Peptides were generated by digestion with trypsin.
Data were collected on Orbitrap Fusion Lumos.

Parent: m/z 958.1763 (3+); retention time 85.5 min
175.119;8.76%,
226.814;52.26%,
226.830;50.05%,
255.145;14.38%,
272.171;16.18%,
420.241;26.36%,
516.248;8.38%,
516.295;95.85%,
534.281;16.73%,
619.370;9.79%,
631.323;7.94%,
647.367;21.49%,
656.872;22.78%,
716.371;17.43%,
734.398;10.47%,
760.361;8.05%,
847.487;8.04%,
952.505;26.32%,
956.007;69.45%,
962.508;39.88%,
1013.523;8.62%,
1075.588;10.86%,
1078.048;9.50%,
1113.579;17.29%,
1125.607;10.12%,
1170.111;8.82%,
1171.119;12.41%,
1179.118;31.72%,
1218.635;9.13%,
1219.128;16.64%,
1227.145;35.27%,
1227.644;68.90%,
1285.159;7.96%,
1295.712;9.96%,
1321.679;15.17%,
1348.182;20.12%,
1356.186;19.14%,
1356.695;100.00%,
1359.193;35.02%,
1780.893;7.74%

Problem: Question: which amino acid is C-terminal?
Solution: That is arginine (R).

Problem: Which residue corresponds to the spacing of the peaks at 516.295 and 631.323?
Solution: Difference 115.028, in line with aspartate (D) (residue mass 115.027).

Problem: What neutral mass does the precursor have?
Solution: 2871.507 Da, i.e. (m/z − 1.00728) × 3.

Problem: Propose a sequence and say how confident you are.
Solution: [TMTpro]-DNISLDLGNNAEAVILREDMLPR
Conf.: confident, 99%
Lower-ranked matches: none found

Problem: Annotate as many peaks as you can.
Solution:
y1 175.12
y2-NH3 255.15
y2 272.17
b1 420.24
y4 516.30
b2 534.28
a3 619.37
y5 631.32
b3 647.37
y11 2+ 656.87
b4 734.40
y6 760.36
b5 847.49
precursor-NH3 3+ 952.51
y17 2+ 956.01
b6 962.51
y18 2+ 1013.52
b7 1075.59
y20 2+ 1113.58
y9-NH3 1125.61
y21 2+ 1170.11
b19 2+ 1179.12
y22-NH3 2+ 1218.64
y22-NH3 2+ iso1 1219.13
y22 2+ 1227.15
y22 2+ iso1 1227.64
y11-NH3 1295.71
y16-NH3 1780.89

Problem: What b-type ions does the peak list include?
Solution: b1, b2, b3, b4, b5, b6, b7 and b19.

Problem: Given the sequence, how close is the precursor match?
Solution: From the calculated m/z, 958.1768, an error of -0.5 ppm follows.